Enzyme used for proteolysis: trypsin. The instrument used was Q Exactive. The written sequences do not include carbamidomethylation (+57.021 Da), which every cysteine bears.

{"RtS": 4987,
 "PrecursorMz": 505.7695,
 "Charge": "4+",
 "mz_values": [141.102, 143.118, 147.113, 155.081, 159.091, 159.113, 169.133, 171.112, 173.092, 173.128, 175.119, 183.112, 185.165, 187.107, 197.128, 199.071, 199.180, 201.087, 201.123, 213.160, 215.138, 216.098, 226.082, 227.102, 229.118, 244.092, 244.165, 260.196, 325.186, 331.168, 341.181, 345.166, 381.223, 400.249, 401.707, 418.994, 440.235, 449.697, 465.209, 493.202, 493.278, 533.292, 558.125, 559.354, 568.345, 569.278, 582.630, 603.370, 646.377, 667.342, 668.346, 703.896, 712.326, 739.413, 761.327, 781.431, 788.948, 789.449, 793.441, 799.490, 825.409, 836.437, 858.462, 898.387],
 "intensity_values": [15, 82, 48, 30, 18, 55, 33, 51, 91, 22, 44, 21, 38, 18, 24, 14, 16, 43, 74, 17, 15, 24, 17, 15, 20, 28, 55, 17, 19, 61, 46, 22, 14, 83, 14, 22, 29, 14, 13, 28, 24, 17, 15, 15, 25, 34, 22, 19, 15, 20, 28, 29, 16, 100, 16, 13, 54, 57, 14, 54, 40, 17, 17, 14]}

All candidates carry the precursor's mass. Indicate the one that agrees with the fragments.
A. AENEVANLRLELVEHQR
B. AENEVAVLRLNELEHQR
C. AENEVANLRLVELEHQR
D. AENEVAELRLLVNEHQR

AENEVANLRLELVEHQR, option A. The counts of b and y ions that match are 10 for A, 8 for B, 8 for C and 8 for D.

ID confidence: 0.99
Ions assigned: 173.092 (a2), 175.119 (y1), 201.087 (b2), 440.235 (y3), 493.278 (y12 3+), 569.278 (y4), 668.346 (y5), 703.896 (y11 2+), 739.413 (y12 2+), 781.431 (y6), 788.948 (y13 2+), 789.449 (y13 2+ 13C)